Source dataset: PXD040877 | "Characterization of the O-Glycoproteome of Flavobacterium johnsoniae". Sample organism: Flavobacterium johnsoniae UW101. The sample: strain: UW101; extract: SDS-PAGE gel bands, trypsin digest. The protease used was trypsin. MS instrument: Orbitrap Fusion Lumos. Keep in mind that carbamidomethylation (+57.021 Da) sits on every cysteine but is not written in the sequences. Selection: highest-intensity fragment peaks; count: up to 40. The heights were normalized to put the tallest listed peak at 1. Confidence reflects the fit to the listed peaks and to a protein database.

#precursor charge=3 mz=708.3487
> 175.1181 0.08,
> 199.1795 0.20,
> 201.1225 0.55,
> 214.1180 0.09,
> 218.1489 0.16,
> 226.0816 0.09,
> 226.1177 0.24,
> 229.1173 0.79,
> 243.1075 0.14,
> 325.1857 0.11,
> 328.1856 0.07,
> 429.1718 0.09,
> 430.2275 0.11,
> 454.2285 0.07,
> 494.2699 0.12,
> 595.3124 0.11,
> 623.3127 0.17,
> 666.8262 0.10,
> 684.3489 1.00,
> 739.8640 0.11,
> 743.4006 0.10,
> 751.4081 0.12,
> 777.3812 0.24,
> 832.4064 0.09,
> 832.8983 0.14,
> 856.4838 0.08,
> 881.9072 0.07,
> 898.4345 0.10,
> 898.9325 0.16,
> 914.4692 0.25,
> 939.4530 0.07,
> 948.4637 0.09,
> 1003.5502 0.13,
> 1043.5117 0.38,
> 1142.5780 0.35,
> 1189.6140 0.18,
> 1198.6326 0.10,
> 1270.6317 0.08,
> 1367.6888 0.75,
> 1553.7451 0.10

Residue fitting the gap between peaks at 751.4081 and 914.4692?
The peaks are 163.0611 apart, matching tyrosine (Y) with residue mass 163.0633.

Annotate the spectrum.
175.1181 (y1 +R); 494.2699 (y4 +AFT); 623.3127 (y5 +E); 751.4081 (y6 +K); 914.4692 (y7 +Y); 1043.5117 (y8 +E); 1142.5780 (y9 +V); 1270.6317 (y10 +Q); 1367.6888 (y11 +P); 684.3489 (y11++); 1553.7451 (y13 +GE); 777.3812 (y13++); 898.4345 (y15++ +NQ); 229.1173 (b2 +VE); 328.1856 (b3 +V); 739.8640 (y12-H2O++); 832.4064 (y14-H2O++); 832.8983 (y14-NH3++); 939.4530 (y16-NH3++); 201.1225 (a2); 214.1180 (internal VN); 226.1177 (internal PQ); 243.1075 (internal NQ); 325.1857 (internal PQV); 429.1718 (internal NQGE); 454.2285 (internal EPQV); 898.9325 (y15++ 13C)

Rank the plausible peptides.
VEVNQGEPQVEYKEAFTR [99%]

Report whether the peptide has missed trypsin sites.
Missed cleavage count: 1; located after K13.

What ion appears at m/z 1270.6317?
m/z 1270.6317 corresponds to y10, i.e. the last 10 residues (QVEYKEAFTR), charge 1+.